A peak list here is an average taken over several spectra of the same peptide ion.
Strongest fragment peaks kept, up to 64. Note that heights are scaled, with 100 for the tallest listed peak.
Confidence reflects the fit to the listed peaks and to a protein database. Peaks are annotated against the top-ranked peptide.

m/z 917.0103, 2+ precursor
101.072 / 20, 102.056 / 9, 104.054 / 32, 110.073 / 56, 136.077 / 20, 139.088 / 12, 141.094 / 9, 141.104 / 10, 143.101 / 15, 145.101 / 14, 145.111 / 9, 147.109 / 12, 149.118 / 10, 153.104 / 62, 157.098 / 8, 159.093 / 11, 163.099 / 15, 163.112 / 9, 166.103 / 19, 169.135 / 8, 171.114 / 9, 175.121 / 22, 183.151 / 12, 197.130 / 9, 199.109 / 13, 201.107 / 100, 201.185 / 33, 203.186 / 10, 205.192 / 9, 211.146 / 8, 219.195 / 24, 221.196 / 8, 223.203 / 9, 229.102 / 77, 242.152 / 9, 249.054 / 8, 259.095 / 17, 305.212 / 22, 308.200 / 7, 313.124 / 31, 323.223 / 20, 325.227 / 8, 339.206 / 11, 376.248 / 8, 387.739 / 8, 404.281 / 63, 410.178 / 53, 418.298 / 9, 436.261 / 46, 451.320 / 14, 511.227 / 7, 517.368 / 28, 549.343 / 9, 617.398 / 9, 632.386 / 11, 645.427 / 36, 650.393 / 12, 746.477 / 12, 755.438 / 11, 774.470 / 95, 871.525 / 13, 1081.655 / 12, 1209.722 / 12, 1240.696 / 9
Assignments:
- 774.470: b4
- 404.281: b1
- 410.178: y3
- 436.261: internal PPLQ
- 645.427: b3
- 104.054: imm. M
- 313.124: y2
- 517.368: b2
- 305.212: cleaved tag
- 136.077: imm. Y
- 101.072: imm. Q
- 871.525: b5
- 746.477: a4
- 1081.655: b7
- 1209.722: b8
- 650.393: internal PPLQLT
- 339.206: internal PLQ
- 102.056: imm. E
- 549.343: internal PPLQL
- 511.227: y4
- 308.200: internal PPL
Best candidate: (+304.21)-VLQEPPLQLTPMY, 99%
Modified residues: an iTRAQ 8-plex tag on the N-terminus | Elemental formula: C78[13C]7H137N18[15N]O23S | Calculated mass: 1832.0061 Da | Explained intensity: 42% | Taxon: Escherichia coli | Order taken from the database: P6-L7, M12-Y13

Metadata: The sample was prepared from Escherichia coli. Frag. method: HCD.